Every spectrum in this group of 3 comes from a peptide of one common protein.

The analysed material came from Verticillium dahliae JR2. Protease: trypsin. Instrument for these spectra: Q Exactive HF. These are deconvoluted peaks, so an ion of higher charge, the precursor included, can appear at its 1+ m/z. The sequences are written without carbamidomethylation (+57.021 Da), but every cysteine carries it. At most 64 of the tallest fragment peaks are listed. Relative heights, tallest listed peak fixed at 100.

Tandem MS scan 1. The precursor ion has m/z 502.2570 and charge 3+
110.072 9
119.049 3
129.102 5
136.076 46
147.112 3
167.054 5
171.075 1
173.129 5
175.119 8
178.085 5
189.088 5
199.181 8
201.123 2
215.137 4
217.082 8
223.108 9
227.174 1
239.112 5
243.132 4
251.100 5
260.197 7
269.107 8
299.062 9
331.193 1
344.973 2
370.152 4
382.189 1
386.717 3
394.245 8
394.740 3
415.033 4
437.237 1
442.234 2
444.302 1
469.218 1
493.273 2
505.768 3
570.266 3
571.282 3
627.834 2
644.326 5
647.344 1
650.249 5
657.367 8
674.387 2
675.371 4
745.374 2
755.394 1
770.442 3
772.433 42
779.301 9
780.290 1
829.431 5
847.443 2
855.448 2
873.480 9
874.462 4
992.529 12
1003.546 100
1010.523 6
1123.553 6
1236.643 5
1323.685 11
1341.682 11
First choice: YSIMHTPSTRPSK - very high
Peaks accounted for: 110.072 immonium H, 129.102 y1-H2O, 136.076 immonium Y, 147.112 y1, 173.129 internal SI-CO, 201.123 internal SI, 223.108 a2, 239.112 internal HT, 251.100 b2, 269.107 internal MH, 331.193 y3, 370.152 internal MHT, 382.189 internal IMH, 386.717 y7++, 437.237 y8++, 442.234 internal PSTR, 469.218 internal SIMH, 505.768 y9++, 571.282 y10++, 627.834 y11++, 657.367 y6-H2O, 675.371 y6, 755.394 y7-NH3, 772.433 y7, 855.448 y8-H2O, 873.480 y8, 992.529 y9-H2O, 1010.523 y9, 1123.553 y10-H2O, 1236.643 y11-H2O, 1323.685 y12-H2O, 1341.682 y12

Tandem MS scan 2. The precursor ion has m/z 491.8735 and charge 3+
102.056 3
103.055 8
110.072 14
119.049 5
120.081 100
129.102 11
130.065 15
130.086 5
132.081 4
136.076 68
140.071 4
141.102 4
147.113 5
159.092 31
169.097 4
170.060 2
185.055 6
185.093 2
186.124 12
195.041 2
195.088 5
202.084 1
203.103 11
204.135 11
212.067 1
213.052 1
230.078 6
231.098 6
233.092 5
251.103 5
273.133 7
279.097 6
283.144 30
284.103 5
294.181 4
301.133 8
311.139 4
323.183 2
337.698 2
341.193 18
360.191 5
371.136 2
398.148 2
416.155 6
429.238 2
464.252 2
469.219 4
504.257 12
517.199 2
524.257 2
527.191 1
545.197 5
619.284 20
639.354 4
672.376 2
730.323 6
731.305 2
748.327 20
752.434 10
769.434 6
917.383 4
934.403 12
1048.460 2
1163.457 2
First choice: FYDNWEDYHGK - very high
Peaks accounted for: 102.056 immonium E, 110.072 immonium H, 120.081 immonium F, 129.102 y1-H2O, 130.086 y1-NH3, 136.076 immonium Y, 147.113 y1, 159.092 immonium W, 186.124 y2-H2O, 195.088 internal HG, 202.084 internal DN-CO, 204.135 y2, 230.078 internal DN, 251.103 internal YD-CO, 279.097 internal YD, 283.144 a2, 311.139 b2, 323.183 y3-H2O, 341.193 y3, 416.155 internal DNW, 504.257 y4, 545.197 internal DNWE, 619.284 y5, 730.323 y6-H2O, 731.305 y6-NH3, 748.327 y6, 917.383 y7-NH3, 934.403 y7

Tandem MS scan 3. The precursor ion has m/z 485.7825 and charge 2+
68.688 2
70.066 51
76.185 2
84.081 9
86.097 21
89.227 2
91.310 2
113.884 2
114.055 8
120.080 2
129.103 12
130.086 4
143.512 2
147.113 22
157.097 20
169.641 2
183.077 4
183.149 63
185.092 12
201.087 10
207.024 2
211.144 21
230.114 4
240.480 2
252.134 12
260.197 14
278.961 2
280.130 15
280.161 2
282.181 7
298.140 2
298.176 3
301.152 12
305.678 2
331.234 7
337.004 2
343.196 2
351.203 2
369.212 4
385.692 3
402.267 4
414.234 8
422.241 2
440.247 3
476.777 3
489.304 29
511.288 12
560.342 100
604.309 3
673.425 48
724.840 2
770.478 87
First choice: [Acetyl]-ASPIASAALK - very high
Peaks accounted for: 70.066 immonium P, 84.081 immonium K-NH3, 86.097 immonium L/I, 114.055 b1, 129.103 y1-H2O, 130.086 y1-NH3, 147.113 y1, 157.097 internal SP-CO, 183.077 b2-H2O, 183.149 internal PI-CO, 185.092 internal SP, 201.087 b2, 211.144 internal PI, 230.114 internal ASA, 260.197 y2, 280.130 b3-H2O, 282.181 internal PIA, 298.140 b3, 298.176 internal SPI, 301.152 internal ASAA, 331.234 y3, 343.196 internal IASA, 369.212 internal SPIA, 402.267 y4, 440.247 internal PIASA, 476.777 parent-H2O++, 489.304 y5, 511.288 internal PIASAA, 560.342 y6, 673.425 y7, 770.478 y8

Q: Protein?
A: Acetyl-CoA hydrolase (BJF96_g8443, A0A2J8D1F5).

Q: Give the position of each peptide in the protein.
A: ASPIASAALK (2-11), FYDNWEDYHGK (338-348), YSIMHTPSTRPSK (409-421).

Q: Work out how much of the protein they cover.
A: 34/526 residues (6%).